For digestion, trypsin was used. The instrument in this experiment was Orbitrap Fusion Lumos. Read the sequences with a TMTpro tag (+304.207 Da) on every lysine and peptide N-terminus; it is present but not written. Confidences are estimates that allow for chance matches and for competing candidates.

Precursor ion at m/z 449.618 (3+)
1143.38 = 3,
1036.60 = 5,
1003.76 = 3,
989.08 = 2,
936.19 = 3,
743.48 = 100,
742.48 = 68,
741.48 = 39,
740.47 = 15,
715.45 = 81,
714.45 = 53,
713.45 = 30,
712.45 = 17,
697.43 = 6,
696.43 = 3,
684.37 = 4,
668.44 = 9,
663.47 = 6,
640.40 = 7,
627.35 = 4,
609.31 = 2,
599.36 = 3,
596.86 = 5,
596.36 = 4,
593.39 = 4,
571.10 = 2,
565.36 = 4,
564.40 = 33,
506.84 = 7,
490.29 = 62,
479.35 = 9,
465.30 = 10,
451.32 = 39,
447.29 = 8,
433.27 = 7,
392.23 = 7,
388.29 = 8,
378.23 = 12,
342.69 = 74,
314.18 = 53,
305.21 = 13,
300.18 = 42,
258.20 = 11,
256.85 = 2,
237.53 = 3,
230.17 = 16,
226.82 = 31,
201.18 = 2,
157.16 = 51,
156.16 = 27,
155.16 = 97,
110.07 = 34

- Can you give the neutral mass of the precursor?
  The expression (m/z − 1.00728) × 3 evaluates to 1345.832 Da.

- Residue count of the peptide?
  The peptide has 8 residues.

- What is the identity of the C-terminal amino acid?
  Lysine, i.e. K.

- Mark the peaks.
  110.07 -> immonium H; 305.21 -> whole tag; 314.18 -> b4^2+; 342.69 -> b5^2+; 392.23 -> b6^2+; 433.27 -> b2; 451.32 -> y1; 490.29 -> b3; 564.40 -> y2; 599.36 -> a4; 627.35 -> b4; 663.47 -> y3; 684.37 -> b5

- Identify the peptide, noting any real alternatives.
  * AGGHGVLK (confidence 99%)